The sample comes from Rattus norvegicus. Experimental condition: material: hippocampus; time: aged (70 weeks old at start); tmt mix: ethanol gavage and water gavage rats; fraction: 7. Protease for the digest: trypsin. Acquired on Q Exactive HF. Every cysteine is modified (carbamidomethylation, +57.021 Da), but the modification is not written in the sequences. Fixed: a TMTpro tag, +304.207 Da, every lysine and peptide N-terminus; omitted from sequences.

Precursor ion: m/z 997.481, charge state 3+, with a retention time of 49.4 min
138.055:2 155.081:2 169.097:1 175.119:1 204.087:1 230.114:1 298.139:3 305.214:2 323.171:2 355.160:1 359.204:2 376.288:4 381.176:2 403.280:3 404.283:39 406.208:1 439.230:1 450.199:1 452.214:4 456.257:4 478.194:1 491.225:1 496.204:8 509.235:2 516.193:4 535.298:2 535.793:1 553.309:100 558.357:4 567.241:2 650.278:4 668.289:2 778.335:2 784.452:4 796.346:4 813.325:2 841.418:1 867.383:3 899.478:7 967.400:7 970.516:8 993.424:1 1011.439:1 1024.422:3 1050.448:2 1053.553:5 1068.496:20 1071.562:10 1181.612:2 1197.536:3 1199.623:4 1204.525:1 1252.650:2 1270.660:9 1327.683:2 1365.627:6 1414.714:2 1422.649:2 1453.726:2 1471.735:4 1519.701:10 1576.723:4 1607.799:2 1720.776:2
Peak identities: 155.081: int PG, 169.097: int PA, 175.119: y1, 230.114: int TQ, 298.139: int PAE, 305.214: intact tag, 323.171: int PGPA, 355.160: int GPAE, 359.204: y3, 376.288: a1, 381.176: int PGPE, 404.283: b1, 439.230: y4-NH3, 452.214: int PGPAE, 456.257: y4, 496.204: int PGPED, 516.193: int PSSED, 535.298: y5-H2O, 553.309: y5, 558.357: b3, 567.241: int PGPEDA, 784.452: b5, 867.383: y8-NH3, 899.478: b6, 970.516: b7, 1053.553: b8-H2O, 1068.496: y10, 1071.562: b8, 1181.612: b9-H2O, 1197.536: y11, 1199.623: b9, 1252.650: b10-H2O, 1270.660: b10, 1327.683: b11, 1365.627: y13, 1414.714: b12, 1422.649: y14, 1453.726: b13-H2O, 1471.735: b13, 1519.701: y15, 1576.723: y16, 1607.799: b15-H2O, 1720.776: y18
ID: VPGPEDATQAGSGPGPAEPSSEDPPPSR (0.99)
Modified residues: only the fixed ones
Monoisotopic mass: 2989.4226 Da
Share of listed intensity explained: 87%
Cleavages seen: 19 of 27
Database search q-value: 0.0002